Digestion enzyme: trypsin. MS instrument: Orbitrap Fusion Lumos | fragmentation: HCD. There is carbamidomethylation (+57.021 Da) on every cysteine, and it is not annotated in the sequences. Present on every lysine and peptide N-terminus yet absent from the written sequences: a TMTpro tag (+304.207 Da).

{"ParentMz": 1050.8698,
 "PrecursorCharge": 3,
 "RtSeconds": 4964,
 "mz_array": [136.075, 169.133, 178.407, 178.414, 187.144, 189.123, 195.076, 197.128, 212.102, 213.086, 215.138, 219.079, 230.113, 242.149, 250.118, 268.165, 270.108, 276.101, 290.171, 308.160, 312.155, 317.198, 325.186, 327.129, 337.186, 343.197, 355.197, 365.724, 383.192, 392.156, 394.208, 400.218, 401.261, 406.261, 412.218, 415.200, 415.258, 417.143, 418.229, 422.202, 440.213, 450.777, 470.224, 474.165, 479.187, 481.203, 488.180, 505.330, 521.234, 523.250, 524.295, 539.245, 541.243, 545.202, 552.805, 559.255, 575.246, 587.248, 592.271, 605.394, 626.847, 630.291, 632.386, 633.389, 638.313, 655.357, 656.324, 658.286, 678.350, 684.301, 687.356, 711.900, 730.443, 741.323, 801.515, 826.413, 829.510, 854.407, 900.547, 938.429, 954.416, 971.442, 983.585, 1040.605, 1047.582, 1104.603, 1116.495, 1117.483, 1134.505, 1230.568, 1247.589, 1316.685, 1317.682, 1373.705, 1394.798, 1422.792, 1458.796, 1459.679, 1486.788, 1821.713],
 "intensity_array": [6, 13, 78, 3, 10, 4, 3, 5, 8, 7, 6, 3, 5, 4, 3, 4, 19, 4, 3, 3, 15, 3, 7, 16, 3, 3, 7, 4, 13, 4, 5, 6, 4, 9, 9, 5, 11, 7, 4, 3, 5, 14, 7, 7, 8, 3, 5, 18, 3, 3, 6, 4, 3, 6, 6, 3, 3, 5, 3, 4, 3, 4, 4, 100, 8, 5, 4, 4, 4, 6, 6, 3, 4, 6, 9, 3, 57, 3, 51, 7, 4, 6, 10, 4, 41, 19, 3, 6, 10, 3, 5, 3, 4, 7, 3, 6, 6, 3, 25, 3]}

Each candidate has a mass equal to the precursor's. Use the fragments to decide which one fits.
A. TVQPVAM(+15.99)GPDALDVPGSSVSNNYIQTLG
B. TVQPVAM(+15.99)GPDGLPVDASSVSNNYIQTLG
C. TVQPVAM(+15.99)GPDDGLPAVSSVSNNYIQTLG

TVQPVAM(+15.99)GPDGLPVDASSVSNNYIQTLG, listed as B.

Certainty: near certain
Fragment annotation: {"136.08": "imm Y", "189.12": "y2", "268.17": "internal PVA", "270.11": "internal GPD", "276.10": "internal AM(+15.99)G", "290.17": "y3", "312.16": "internal PVD", "325.19": "internal VQP", "327.13": "internal GPDG", "343.20": "internal IQT", "383.19": "internal PDGL", "392.16": "internal NNY", "400.22": "y4-H2O", "406.26": "b1", "415.20": "internal PVAM(+15.99)", "417.14": "internal M(+15.99)GPD", "418.23": "y4", "470.22": "internal PVDAS", "479.19": "internal SNNY", "505.33": "b2", "605.39": "a3", "633.39": "b3", "730.44": "b4", "801.52": "a5", "829.51": "b5", "900.55": "b6", "983.59": "b7-CH4SO", "1040.61": "b8-CH4SO", "1047.58": "b7", "1104.60": "b8", "1316.69": "b10", "1317.68": "b10 iso1", "1373.71": "b11", "1422.79": "b12-CH4SO", "1458.80": "a12", "1486.79": "b12"}